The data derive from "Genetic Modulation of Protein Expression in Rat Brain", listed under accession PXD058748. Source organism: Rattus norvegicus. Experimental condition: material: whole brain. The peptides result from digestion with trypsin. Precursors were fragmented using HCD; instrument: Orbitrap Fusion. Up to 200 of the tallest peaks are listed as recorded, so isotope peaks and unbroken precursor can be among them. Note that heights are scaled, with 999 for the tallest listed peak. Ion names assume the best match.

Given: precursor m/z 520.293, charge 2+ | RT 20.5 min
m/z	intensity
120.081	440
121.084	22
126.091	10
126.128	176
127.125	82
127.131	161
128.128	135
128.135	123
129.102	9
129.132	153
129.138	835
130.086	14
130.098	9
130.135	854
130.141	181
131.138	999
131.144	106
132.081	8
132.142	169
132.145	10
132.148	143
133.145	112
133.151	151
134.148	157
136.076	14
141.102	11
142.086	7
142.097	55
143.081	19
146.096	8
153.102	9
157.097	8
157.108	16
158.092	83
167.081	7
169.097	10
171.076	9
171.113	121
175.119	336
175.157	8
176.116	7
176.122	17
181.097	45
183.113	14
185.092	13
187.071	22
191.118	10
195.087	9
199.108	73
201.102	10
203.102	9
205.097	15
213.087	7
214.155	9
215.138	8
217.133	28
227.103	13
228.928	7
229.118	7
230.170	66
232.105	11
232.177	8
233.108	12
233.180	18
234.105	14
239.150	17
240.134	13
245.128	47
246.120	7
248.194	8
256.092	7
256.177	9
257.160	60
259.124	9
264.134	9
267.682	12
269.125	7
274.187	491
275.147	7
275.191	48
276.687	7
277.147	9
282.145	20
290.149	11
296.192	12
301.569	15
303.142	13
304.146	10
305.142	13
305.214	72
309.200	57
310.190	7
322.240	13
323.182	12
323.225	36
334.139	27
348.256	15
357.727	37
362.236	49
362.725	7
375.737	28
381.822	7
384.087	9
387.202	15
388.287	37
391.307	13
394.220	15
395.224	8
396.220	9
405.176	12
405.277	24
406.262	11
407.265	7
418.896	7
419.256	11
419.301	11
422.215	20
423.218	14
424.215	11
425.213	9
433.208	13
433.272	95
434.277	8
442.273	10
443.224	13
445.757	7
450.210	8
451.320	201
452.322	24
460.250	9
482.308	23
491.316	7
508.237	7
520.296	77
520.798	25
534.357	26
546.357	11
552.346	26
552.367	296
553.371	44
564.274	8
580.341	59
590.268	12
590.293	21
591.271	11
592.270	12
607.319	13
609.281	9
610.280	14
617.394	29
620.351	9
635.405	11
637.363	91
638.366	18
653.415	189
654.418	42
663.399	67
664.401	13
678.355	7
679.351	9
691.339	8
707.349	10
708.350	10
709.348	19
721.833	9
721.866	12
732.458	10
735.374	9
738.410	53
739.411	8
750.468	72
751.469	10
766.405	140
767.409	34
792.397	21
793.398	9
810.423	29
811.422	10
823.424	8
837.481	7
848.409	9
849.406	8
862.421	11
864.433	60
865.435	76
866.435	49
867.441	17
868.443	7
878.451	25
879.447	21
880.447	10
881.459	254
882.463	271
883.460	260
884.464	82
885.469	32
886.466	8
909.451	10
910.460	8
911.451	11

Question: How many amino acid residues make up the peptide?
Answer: 7 residues in total.

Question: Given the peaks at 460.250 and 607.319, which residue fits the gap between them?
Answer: The distance between the peaks is 147.069, which fits the residue mass of phenylalanine (F), 147.068.

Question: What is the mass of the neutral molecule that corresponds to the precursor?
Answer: (m/z − 1.00728) × 2 = 1038.571 Da.

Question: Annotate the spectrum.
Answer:
175.119	y1+ +R
274.187	y2+ +V
460.250	y4+ +GE
607.319	y5+ +F
678.355	y6+ +A
362.236	b1+ +[+304.2071]-G
433.272	b2+ +A
580.341	b3+ +F
637.363	b4+ +G
766.405	b5+ +E
157.108	y1-H2O+
158.092	y1-NH3+
256.177	y2-H2O+
257.160	y2-NH3+
443.224	y4-NH3+
590.293	y5-NH3+
405.277	a2+
552.346	a3+
738.410	a5+
520.296	precursor++
334.139	internal-FGE
405.176	internal-AFGE
433.208	internal-FGEV
120.081	Imm-F
305.214	tag ion
126.128	reporter ion
127.125	reporter ion
127.131	reporter ion
128.128	reporter ion
128.135	reporter ion
129.132	reporter ion
129.138	reporter ion
130.135	reporter ion
130.141	reporter ion
131.138	reporter ion
131.144	reporter ion
132.142	reporter ion
132.145	reporter ion
132.148	reporter ion
133.145	reporter ion
133.151	reporter ion
134.148	reporter ion
121.084	Imm-F iso1
176.122	y1+ iso1
275.191	y2+ iso1
434.277	b2+ iso1
520.798	precursor++ iso1
638.366	b4+ iso1
739.411	a5+ iso1
767.409	b5+ iso1

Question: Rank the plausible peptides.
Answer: [+304.2071]-GAFGEVR
Match confidence: 90%